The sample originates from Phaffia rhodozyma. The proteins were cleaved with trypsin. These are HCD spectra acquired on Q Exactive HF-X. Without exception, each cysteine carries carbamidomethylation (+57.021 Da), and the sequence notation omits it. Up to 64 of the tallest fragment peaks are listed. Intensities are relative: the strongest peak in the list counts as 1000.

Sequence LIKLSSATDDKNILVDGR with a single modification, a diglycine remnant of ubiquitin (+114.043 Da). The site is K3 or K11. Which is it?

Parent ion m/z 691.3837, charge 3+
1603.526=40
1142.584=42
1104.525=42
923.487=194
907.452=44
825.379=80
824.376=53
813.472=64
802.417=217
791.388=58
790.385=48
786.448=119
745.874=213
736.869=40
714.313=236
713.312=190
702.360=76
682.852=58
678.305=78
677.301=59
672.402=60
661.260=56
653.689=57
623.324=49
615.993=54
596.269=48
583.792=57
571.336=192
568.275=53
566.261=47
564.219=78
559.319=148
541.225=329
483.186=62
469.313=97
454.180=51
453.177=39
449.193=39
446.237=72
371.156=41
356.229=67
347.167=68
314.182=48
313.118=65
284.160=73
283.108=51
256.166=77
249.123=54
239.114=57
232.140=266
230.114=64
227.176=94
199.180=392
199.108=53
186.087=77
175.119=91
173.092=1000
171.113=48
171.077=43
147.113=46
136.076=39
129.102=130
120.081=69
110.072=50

Site: K3. Peptide: LIK(gg)LSSATDDKNILVDGR. Putting the modification on K3 matches b3 at 469.313, y14^2 at 745.874 and y15^2 at 802.417; putting it on K11 does not.

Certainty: near certain
Ion assignments: 175.119 -> y1, 232.140 -> y2, 347.167 -> y3, 446.237 -> y4, 559.319 -> y5, 672.402 -> y6, 786.448 -> y7, 623.324 -> y11^2, 702.360 -> y13^2, 745.874 -> y14^2, 802.417 -> y15^2, 923.487 -> y16^2, 615.993 -> y16^3, 653.689 -> y17^3, 227.176 -> b2, 469.313 -> b3, 736.869 -> y14-H2O^2, 199.180 -> a2, 356.229 -> int. KNI
Likely interfering peptide: EFGQQLLDNCR, 2+, precursor 690.32. Ions: 449.193 -> y3, 564.219 -> y4, 677.301 -> y5, 790.385 -> y6